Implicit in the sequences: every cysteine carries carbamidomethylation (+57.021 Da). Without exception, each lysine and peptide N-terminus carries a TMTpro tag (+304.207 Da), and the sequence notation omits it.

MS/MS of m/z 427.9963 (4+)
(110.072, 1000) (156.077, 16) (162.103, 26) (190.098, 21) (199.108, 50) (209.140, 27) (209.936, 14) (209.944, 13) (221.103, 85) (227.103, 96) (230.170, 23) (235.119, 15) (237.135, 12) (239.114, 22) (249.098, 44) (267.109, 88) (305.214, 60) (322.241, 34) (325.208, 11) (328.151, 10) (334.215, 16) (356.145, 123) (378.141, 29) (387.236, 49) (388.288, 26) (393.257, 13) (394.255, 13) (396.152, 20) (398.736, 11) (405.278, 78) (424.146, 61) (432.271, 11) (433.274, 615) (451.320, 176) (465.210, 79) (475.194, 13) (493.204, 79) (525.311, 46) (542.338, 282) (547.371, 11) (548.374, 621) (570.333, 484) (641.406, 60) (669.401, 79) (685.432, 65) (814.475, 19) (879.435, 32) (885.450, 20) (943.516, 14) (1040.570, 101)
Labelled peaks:
imm(H): 110.072
internal-PE-CO: 199.108
internal-HV-CO: 209.140
internal-PE: 227.103
internal-HP: 235.119
internal-HV: 237.135
internal-EH-CO: 239.114
internal-EH-H2O: 249.098
internal-EH: 267.109
tag ion: 305.214
internal-PEE: 356.145
internal-EEH-H2O: 378.141
internal-EEH: 396.152
y4-H2O 2+: 398.736
a1: 405.278
b1: 433.274
y1: 451.320
internal-PEEH: 493.204
a2: 542.338
y2: 548.374
b2: 570.333
a3: 641.406
b3: 669.401
y3: 685.432
y4: 814.475
y5: 943.516
y6: 1040.570
Ranking:
* QHVPEEHPK | near certain
Formula: C64[13C]14H123N17[15N]4O21
Calculated mass: 1707.9553 Da
Taxon: Homo sapiens
Neutral mass: 1707.956 Da

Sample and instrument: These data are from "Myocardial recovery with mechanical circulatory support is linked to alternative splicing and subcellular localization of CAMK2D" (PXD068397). The sample was sourced from Homo sapiens. Proteins were cut into peptides with trypsin. Mass spectrometer: Q Exactive HF-X. The peak lists were processed by MaxQuant, which moves fragments of known charge to their 1+ m/z.